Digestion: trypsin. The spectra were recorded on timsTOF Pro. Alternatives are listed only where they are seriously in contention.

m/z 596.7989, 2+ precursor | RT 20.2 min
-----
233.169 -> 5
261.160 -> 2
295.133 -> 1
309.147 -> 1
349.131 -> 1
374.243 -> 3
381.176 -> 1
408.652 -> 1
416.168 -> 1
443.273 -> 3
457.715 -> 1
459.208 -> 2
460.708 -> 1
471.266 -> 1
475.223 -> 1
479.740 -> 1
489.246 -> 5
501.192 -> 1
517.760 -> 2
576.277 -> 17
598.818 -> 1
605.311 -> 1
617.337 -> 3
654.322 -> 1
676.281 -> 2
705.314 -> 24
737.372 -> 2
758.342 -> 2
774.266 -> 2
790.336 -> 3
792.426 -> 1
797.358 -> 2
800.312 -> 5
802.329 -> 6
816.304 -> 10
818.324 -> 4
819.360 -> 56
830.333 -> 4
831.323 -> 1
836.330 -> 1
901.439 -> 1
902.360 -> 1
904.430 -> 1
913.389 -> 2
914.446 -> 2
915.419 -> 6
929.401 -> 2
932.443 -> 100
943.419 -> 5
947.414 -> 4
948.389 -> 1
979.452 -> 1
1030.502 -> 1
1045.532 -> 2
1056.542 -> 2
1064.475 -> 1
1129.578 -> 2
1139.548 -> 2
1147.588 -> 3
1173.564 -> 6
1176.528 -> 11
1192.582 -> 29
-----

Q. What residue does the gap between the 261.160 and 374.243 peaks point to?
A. Measured gap 113.083 versus residue mass 113.084: a match to leucine or isoleucine (L/I).

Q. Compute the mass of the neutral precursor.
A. It is 1191.583 Da, since (m/z − 1.00728) × 2 gives that value.

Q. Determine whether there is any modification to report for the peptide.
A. No modifications to list.

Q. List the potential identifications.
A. FILNESDAGAR - 0.99

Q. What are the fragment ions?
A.
- 233.17: a2
- 261.16: b2
- 374.24: b3
- 457.72: y9-H2O++
- 471.27: b4-NH3
- 489.25: y5
- 576.28: y6
- 617.34: b5
- 705.31: y7
- 802.33: y8-NH3
- 819.36: y8
- 914.45: y9-H2O
- 915.42: y9-NH3
- 932.44: y9
- 1045.53: y10

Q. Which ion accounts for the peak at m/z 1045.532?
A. The identity of the m/z 1045.532 peak is y10: the last 10 residues (ILNESDAGAR), charge 1+.

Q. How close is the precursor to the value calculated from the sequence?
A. The error is -4.3 ppm relative to the theoretical m/z of 596.8015.